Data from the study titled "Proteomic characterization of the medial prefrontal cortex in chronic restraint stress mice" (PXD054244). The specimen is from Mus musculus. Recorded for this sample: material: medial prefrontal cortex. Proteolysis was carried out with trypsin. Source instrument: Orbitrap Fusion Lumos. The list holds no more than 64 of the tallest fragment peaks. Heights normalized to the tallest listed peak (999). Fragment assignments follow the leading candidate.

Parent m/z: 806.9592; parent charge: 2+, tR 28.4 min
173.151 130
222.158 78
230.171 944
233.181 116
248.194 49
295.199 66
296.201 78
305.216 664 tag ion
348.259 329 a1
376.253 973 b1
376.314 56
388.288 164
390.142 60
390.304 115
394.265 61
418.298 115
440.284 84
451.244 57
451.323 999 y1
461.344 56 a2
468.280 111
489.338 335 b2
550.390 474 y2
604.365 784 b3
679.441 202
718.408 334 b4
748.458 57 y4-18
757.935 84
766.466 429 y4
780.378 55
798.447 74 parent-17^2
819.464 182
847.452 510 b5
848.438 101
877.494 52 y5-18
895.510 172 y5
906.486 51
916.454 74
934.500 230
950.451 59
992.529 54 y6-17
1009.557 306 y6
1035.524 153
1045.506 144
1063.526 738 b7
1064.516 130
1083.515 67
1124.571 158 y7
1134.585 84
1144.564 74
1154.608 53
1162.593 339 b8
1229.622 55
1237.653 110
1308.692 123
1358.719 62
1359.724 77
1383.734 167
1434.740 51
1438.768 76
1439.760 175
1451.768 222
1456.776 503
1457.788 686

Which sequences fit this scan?
[TMTpro]-ALDNESEVK[TMTpro]
How sure: secure, 99%

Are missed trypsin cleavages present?
The peptide contains none.

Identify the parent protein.
Contactin-4 (Cntn4, Q69Z26), residues 926 to 934.

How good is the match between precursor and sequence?
The deviation from the calculated m/z of 806.9555 is +4.6 ppm.

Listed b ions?
b1, b2, b3, b4, b5, b7 and b8.